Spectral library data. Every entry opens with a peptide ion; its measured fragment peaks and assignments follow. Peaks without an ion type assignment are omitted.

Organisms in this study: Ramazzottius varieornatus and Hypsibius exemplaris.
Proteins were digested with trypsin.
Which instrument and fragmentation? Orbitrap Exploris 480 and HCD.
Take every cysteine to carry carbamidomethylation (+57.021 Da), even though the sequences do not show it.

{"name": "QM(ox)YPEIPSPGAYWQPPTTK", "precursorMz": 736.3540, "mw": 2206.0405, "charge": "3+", "ms2": [[543.314, 100, "y5"], [778.345, 30, "b6"], [623.314, 29, "y11++"], [227.103, 27, "int PE"], [226.119, 21, "int QP"], [654.347, 18, "y6-NH3"], [159.091, 17, "immonium W"], [665.254, 16, "b5"], [340.185, 16, "int PEI"], [648.242, 15, "b5-NH3"], [857.449, 14, "y7"], [155.082, 14, "int PG"], [1148.565, 14, "y10"], [1245.606, 13, "y11"], [446.259, 13, "y4"], [1020.517, 12, "y8"], [259.075, 12, "b2-NH3"], [185.092, 10, "int PS"], [525.301, 10, "y5-H2O"], [439.168, 10, "b3"], [671.383, 9, "y6"], [167.081, 9, "int PS-H2O"], [276.102, 8, "b2"]]}
Certainty: almost certain

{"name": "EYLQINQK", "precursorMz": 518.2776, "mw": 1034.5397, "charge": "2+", "ms2": [[265.119, 100, "a2"], [502.299, 70, "y4"], [389.215, 63, "y3"], [743.443, 60, "y6"], [630.359, 55, "y5"], [613.332, 54, "y5-NH3"], [136.076, 41, "immonium Y"], [242.150, 36, "int LQ"], [293.113, 31, "b2"], [258.145, 17, "y2-NH3"], [275.172, 17, "y2"], [388.189, 17, "b3-H2O"], [372.187, 16, "y3-NH3"], [147.113, 15, "y1"], [129.103, 14, "y1-H2O"], [485.273, 13, "y4-NH3"], [356.193, 13, "int QIN"], [275.102, 10, "b2-H2O"], [257.160, 10, "y2-H2O"], [243.109, 9, "int NQ"], [906.500, 9, "y7"], [214.155, 7, "int LQ-CO"], [726.415, 6, "y6-NH3"], [405.217, 6, "int YLQ"], [228.135, 5, "int IN"], [130.086, 4, "y1-NH3"]]}
Certainty: almost certain

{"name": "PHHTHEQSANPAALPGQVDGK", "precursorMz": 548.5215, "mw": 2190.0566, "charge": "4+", "ms2": [[570.253, 100, "b10++"], [700.362, 70, "y7"], [350.684, 26, "y7++"], [654.294, 21, "b12++"], [283.140, 15, "int ANP"], [497.236, 13, "int PGQVD"], [618.777, 13, "b11++"], [689.818, 13, "b13++"], [204.134, 11, "y2"], [603.311, 11, "y6"], [1139.503, 9, "b10"], [513.233, 8, "b9++"], [235.119, 7, "b2"], [382.210, 7, "int PGQV"], [561.747, 7, "b10-NH3++"], [884.483, 7, "y9"], [561.248, 6, "b10-H2O++"], [645.788, 6, "b12-NH3++"], [813.448, 5, "y8"], [240.134, 5, "int PAA"], [610.271, 5, "b11-NH3++"], [682.348, 5, "y7-H2O"], [681.307, 4, "b13-NH3++"], [418.230, 4, "y4"], [169.097, 4, "int PA"], [645.295, 4, "b12-H2O++"], [380.504, 4, "b10+++"], [504.223, 4, "b9-H2O++"], [319.163, 4, "y3"], [867.378, 3, "b7"], [680.812, 3, "b13-H2O++"], [468.711, 3, "b8-H2O++"], [1025.460, 3, "b9"], [477.715, 2, "b8++"], [546.296, 2, "y5"], [186.088, 2, "int AN"], [212.104, 2, "int NP"]]}
Certainty: almost certain

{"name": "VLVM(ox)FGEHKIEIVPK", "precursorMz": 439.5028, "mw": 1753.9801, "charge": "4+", "ms2": [[244.166, 100, "y2"], [185.165, 79, "a2"], [213.160, 25, "b2"], [722.389, 21, "y12++"], [648.868, 18, "y11++"], [226.155, 17, "y2-H2O"], [247.111, 10, "int VM(ox)"], [690.388, 9, "y12-CH4SO++"], [575.337, 8, "y10++"], [698.442, 7, "y6"], [482.301, 6, "y8++"], [514.951, 6, "y13+++"], [343.234, 6, "y3"], [585.360, 5, "y5"], [481.929, 4, "y12+++"], [771.931, 4, "y13++"], [826.549, 3, "y7"], [650.344, 3, "b11++"], [1299.657, 3, "b11"], [356.219, 3, "int IEI"], [360.196, 2, "int LVM(ox)"], [963.604, 2, "y8"], [713.384, 2, "y12-H2O++"], [352.134, 2, "int M(ox)FG"]]}
Certainty: almost certain